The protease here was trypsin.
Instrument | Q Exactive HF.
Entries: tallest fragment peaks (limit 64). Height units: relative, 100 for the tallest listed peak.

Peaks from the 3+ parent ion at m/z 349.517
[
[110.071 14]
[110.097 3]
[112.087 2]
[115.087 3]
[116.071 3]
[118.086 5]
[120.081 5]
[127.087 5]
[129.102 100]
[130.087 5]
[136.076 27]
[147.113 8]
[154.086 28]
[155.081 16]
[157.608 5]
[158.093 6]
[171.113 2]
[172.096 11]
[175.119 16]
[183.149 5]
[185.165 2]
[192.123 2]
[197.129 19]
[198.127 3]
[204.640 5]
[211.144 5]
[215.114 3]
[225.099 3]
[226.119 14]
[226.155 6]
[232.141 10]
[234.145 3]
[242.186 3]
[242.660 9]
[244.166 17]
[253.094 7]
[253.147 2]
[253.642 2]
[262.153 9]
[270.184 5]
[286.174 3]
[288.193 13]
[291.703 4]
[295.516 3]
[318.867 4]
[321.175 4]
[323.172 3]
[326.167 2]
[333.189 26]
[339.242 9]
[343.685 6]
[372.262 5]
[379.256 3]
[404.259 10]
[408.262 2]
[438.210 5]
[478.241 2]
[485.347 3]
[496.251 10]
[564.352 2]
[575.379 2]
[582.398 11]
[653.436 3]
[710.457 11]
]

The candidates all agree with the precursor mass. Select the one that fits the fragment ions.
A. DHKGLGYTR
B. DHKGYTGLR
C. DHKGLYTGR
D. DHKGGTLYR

Option C. Looking at matched b and y ions, we get 4 for A, 3 for B, 6 for C and 3 for D.

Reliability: 99%
Fragment assignments: 175.119 = y1, 232.141 = y2, 333.189 = y3, 496.251 = y4, 253.094 = b2, 438.210 = b4, 158.093 = y1-NH3, 215.114 = y2-NH3, 478.241 = y4-H2O, 225.099 = a2, 110.071 = imm H, 112.087 = imm R-NH3, 136.076 = imm Y